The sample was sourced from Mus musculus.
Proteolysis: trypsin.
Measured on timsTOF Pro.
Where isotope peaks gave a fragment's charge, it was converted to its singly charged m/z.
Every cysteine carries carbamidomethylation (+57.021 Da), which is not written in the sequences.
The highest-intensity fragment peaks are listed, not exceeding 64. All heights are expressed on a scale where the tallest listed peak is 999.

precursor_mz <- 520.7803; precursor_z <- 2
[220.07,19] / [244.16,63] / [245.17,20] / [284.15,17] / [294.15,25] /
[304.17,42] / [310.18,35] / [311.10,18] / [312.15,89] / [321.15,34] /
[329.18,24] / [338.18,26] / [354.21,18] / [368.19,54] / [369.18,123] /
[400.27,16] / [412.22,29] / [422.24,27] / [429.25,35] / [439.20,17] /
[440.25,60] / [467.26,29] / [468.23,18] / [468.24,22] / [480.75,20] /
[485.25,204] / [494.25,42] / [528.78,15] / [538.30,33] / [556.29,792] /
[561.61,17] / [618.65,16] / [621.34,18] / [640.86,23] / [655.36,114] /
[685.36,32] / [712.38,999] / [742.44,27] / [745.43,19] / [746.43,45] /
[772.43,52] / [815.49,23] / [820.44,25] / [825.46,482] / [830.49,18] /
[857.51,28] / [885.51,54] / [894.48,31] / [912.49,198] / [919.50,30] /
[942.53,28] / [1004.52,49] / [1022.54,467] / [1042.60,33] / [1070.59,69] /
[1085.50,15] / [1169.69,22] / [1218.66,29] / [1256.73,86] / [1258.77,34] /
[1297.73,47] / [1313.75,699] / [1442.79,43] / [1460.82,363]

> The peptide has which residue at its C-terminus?
It is arginine (R).

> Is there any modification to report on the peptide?
Nope.

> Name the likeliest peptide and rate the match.
QSLGVAFYR [99%]

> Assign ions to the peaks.
y6 712.38 | y4 556.29 | y7 825.46 | y3 485.25 | y8 912.49 | b4-NH3 369.18 | y5 655.36 | b3-NH3 312.15 | b4-H2O 368.19 | y2-NH3 321.15 | b6-H2O 538.30 | b7-H2O 685.36 | y8-H2O 894.48 | b5-H2O 467.26 | y2 338.18 | b3 329.18 | b5-NH3 468.24 | y3-NH3 468.23

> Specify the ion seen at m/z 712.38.
What appears at m/z 712.38 is y6, namely the last 6 residues (GVAFYR), charge 1+.

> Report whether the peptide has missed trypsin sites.
Zero.

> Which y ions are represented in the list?
y2, y3, y4, y5, y6, y7 and y8.

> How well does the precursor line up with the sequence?
Theory gives m/z 520.7798; the error is then +0.9 ppm.